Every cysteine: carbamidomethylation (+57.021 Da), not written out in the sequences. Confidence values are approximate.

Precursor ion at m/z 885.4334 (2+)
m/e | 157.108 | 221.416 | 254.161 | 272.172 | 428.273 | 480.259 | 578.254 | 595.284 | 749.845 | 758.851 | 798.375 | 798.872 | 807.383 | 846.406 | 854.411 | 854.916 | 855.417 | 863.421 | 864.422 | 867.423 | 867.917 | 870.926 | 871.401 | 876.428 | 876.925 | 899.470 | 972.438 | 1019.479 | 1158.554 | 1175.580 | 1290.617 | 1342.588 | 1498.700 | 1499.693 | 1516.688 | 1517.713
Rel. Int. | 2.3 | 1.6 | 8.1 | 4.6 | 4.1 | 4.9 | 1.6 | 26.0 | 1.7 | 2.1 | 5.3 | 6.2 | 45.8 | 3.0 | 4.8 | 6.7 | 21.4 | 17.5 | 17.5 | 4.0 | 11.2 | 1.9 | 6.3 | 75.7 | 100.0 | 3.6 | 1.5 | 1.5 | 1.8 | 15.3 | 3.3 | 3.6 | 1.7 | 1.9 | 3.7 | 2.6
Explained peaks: y2+ = 272.172, y3+ = 428.273, y8+ = 899.470, y10+ = 1175.580, y11+ = 1290.617, y13+ = 1516.688, y13++ = 758.851, y14++ = 807.383, b2+ = 254.161, b4+ = 480.259, b5+ = 595.284, b7+ = 871.401, b8+ = 972.438, b12+ = 1342.588, b13+ = 1498.700, b13++ = 749.845, b14++ = 798.375, y1-H2O+ = 157.108, y10-NH3+ = 1158.554, y13-NH3+ = 1499.693, y14-NH3++ = 798.872, b5-NH3+ = 578.254, precursor-H2O++ = 876.428, precursor-NH3++ = 876.925
Top hit: RPPEDFETPSGERPR
Est. probability: 0.99
Modified residues: none | Elemental formula: C75H116N24O26 | Error: +1.7 ppm | Share of listed intensity explained: 78% | Cleavages seen: 9 of 14 | Taxon: Homo sapiens | Residues whose order the peaks leave open: P3-E4, F6-E7, P9-E12

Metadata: The biological material was derived from Homo sapiens. The proteins underwent trypsin digestion. Dissociation method: HCD.